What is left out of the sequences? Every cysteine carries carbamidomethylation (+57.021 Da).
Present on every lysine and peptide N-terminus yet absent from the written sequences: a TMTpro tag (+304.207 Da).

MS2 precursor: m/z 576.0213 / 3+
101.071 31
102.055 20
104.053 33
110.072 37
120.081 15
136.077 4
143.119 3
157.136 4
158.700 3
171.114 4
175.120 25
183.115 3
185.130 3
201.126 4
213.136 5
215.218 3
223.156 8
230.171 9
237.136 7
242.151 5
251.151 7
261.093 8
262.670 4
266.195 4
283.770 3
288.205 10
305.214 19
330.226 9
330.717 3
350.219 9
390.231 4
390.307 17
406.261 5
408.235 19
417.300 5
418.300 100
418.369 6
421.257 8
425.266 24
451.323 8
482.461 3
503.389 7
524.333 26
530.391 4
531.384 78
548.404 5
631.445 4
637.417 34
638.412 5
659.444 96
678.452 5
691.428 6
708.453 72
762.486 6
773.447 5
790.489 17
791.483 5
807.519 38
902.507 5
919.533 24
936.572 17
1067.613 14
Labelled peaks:
y_1	175.120
y_2	288.205
y_3	425.266
y_3++	213.136
y_4	524.333
y_4++	262.670
y_5	637.417
y_6	708.453
y_7	807.519
y_8	936.572
y_9	1067.613
b_1	418.300
b_2	531.384
b_3	659.444
b_4	790.489
b_5	919.533
y_3-NH3	408.235
y_6-NH3	691.428
b_4-NH3	773.447
b_5-NH3	902.507
a_1	390.307
a_2	503.389
a_3	631.445
a_4	762.486
internal-VA-CO	143.119
internal-AL-CO	157.136
internal-VA	171.114
internal-AL	185.130
internal-HI-CO	223.156
internal-VH	237.136
internal-IQ	242.151
internal-HI	251.151
internal-ME	261.093
internal-LVH	350.219
internal-ALVH	421.257
immonium Q	101.071
immonium E	102.055
immonium M	104.053
immonium H	110.072
tag ion	305.214
Hits: {"LIQMEVALVHIR": "99%"}
Modified residues: only the fixed ones
Chemical formula: C72[13C]7H137N19[15N]2O19S
Monoisotopic mass: 1725.0296 Da
Share of listed intensity explained: 88%
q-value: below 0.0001
Neutral mass: 1725.042 Da

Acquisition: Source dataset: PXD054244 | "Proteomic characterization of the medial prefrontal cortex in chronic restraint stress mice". Sample origin: Mus musculus. Conditions of this sample: material: medial prefrontal cortex. Digested with trypsin. Acquired on Orbitrap Fusion Lumos.